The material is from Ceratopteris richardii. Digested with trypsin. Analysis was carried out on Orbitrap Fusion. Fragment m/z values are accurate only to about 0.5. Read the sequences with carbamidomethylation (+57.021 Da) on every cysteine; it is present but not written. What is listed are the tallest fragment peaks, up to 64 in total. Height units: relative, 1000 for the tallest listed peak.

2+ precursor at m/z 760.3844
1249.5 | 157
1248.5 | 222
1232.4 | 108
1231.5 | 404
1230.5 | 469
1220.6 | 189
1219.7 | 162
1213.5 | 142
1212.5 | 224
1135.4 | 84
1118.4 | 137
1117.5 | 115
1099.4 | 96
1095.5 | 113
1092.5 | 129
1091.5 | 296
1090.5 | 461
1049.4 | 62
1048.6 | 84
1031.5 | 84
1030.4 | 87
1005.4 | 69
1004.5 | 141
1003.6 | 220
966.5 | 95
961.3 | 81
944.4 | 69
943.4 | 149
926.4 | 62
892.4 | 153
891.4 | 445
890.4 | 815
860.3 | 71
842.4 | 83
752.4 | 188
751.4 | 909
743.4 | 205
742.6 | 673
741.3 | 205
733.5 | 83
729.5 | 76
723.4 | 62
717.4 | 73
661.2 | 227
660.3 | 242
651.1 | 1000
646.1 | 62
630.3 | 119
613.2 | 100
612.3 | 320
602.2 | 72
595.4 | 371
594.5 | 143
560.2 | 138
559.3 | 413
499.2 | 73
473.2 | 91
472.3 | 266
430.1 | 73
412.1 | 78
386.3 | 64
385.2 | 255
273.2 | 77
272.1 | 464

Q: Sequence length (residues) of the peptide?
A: Number of residues: 15.

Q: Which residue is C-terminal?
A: Arginine [R].

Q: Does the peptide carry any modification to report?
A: No modification to report.

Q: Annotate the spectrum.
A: {"y2+": 272.1, "y3+": 385.2, "y3+ isotope": 386.3, "b5-H2O+": 412.1, "b5+": 430.1, "y4+": 472.3, "y4+ isotope": 473.2, "b6-H2O+": 499.2, "y5+": 559.3, "y5+ isotope": 560.2, "a7+": 602.2, "b7-H2O+": 612.3, "b7-H2O+ isotope": 613.2, "b7+": 630.3, "y6+": 660.3, "b8-H2O+": 741.3, "p-H2O++": 751.4, "b9-H2O+": 842.4, "b9+": 860.3, "y8+": 890.4, "y8+ isotope": 891.4, "b10-H2O+": 943.4, "b10-H2O+ isotope": 944.4, "b10+": 961.3, "y9+": 1003.6, "y9+ isotope": 1004.5, "b11-H2O+": 1030.4, "b11+": 1048.6, "b11+ isotope": 1049.4, "y10+": 1090.5, "y10+ isotope": 1091.5, "b12-H2O+": 1117.5, "b12+": 1135.4, "y11+": 1219.7, "a13+": 1220.6, "b13-H2O+": 1230.5, "b13-H2O+ isotope": 1231.5, "b13+": 1248.5, "b13+ isotope": 1249.5}

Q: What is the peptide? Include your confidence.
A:
1. AGTAESIETTSSLPR, almost certain, 99%

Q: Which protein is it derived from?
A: alanine--glyoxylate transaminase (KP509_06G044400, A0A8T2UKD3), residues 30 to 44.